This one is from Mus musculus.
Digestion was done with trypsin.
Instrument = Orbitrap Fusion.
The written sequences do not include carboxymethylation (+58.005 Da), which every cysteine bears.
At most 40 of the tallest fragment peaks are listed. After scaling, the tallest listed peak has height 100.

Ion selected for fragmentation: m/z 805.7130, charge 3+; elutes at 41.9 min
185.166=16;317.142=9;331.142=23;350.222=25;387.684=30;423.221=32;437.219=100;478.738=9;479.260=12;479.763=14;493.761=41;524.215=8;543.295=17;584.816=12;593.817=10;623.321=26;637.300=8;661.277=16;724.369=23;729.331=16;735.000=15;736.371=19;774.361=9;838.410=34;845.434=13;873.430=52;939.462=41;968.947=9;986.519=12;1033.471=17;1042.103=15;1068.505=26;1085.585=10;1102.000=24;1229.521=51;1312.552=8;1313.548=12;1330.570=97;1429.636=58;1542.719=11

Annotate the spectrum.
{"437.219": "b8 2+", "1330.570": "y11", "1429.636": "y12", "873.430": "b8", "1229.521": "y10", "493.761": "b9 2+", "939.462": "y8", "838.410": "y7", "623.321": "y5", "1068.505": "y9", "350.222": "b3", "1102.000": "y19 2+", "724.369": "y6", "736.371": "b7", "1033.471": "y18 2+", "543.295": "b10 2+", "185.166": "a2", "735.000": "y19 3+", "845.434": "a8", "584.816": "b11-H2O 2+", "1313.548": "y11-NH3", "986.519": "b9", "1542.719": "y13", "1085.585": "b10", "593.817": "b11 2+", "968.947": "y17 2+", "1312.552": "y11-H2O"}

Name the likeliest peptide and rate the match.
VLHEAEGHIVTCETNTGEVYR
Chance of being right: 0.99
Could also be: none